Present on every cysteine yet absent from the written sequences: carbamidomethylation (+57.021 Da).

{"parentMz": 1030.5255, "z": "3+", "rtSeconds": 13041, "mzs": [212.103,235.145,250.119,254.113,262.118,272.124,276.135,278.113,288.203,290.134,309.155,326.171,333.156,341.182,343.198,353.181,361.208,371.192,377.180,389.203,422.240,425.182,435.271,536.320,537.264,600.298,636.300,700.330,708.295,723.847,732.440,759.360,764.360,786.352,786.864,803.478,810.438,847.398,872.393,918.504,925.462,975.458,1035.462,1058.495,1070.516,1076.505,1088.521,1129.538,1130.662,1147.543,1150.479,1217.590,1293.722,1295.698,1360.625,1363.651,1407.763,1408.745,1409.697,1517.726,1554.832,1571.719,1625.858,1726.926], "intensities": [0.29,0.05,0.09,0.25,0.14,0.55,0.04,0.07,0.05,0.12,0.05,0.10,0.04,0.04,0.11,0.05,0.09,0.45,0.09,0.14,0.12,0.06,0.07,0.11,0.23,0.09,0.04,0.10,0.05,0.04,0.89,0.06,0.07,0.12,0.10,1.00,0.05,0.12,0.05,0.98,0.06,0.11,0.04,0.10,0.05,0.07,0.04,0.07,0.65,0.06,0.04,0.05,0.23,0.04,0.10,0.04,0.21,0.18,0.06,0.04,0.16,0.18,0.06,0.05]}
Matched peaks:
* 288.203 = y2
* 435.271 = y3
* 536.320 = y4
* 732.440 = y6
* 803.478 = y7
* 918.504 = y8
* 1130.662 = y10
* 1293.722 = y11
* 1407.763 = y12
* 1554.832 = y13
* 1625.858 = y14
* 1726.926 = y15
* 290.134 = b3
* 389.203 = b4
* 600.298 = b6
* 810.438 = b8
* 925.462 = b9
* 1088.521 = b10
* 1363.651 = b12
* 272.124 = b3-H2O
* 371.192 = b4-H2O
* 1070.516 = b10-H2O
* 1217.590 = b11-H2O
* 1517.726 = b14-H2O
* 361.208 = a4
* 212.103 = internal-PN
* 250.119 = internal-NY-CO
* 262.118 = internal-FN
* 276.135 = internal-FQ
* 278.113 = internal-NY
* 309.155 = internal-PNP
* 326.171 = internal-PID
* 333.156 = internal-AFN
* 377.180 = internal-FQT
* 422.240 = internal-PNPI
* 425.182 = internal-FNY
* 537.264 = internal-PNPID
* 636.300 = internal-PIDYF
* 700.330 = internal-PNPIDY
* 764.360 = internal-PIDYFQ
ID: TTSVPNPIDYFQTAFNYVLDAPVTFIR
ID confidence: 99%
Alternatives: none in contention
Modifications: none
Formula: C145H213N33O42
Error: +0.0 ppm
Explained intensity: 79%
Neutral mass: 3088.555 Da
Stretches of unproven order: T1-S3, P5-N6, P7-I8, F11-Q12, V18-L19, P22-V23, I26-R27

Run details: The analysed material came from Taeniopygia guttata. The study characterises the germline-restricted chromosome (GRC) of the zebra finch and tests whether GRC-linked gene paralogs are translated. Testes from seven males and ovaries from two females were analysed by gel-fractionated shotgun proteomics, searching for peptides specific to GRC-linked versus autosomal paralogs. Sample details: run type: fraction series; extract: RIPA buffer protein extract, SDS-PAGE in-gel tryptic digest. Protease used: trypsin. Mass spectrometer Q Exactive, fragmentation HCD.